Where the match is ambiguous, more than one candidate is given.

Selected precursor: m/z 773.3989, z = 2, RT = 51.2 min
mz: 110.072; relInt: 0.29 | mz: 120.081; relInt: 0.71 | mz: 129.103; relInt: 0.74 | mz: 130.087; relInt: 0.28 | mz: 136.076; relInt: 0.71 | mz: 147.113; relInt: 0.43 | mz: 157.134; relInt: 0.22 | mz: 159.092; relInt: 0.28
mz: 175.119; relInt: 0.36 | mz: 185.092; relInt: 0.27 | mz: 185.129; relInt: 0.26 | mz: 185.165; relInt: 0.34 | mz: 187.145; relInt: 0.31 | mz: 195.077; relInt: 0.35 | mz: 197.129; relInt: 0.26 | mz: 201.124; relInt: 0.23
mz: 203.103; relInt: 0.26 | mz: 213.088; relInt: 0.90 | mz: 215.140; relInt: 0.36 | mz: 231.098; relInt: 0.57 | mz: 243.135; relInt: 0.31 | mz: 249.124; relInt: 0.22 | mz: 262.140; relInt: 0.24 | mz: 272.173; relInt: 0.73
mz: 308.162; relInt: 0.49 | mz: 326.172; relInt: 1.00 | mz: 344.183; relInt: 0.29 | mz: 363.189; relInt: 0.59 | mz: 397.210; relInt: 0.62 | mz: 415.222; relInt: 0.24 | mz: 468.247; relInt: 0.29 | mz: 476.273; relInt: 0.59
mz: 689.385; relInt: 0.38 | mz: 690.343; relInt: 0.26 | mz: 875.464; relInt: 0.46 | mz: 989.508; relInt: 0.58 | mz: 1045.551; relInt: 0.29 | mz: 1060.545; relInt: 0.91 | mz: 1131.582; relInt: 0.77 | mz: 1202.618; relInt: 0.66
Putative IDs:
* ETIAAANWNVITDK [almost certain]
Modifications: none | Calculated monoisotopic mass: 1544.7835 Da | Precursor mass error: -0.1 ppm | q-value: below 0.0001 | Observed mass: 1544.783 Da | Stretches of unproven order: E1-T2, N9-V10
Peak identities: y1 +K 147.11, y2 +D 262.14, y3 +T 363.19, y4 +I 476.27, y6 +NV 689.39, y7 +W 875.46, y8 +N 989.51, y9 +A 1060.55, y10 +A 1131.58, y11 +A 1202.62, b2 +ET 231.10, b3 +I 344.18, b4 +A 415.22, y1-H2O 129.10, y1-NH3 130.09, b2-H2O 213.09, b3-H2O 326.17, b4-H2O 397.21, b5-H2O 468.25, a2 203.10, internal IA-CO 157.13, internal IA 185.13, internal TI-CO 187.15, internal TI-H2O 197.13, internal TI 215.14, immonium W 159.09

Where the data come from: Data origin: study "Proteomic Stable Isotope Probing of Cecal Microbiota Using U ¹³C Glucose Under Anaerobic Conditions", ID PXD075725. Experimental condition: organism: mouse cecal microbiota; treatment: 100% U-13C glucose labelling; medium: deoxygenated M9 medium with 0.3 g/L sodium thioglycolate; setting: anaerobic incubation. For digestion, trypsin was used. Acquisition: HCD on Orbitrap Fusion Lumos.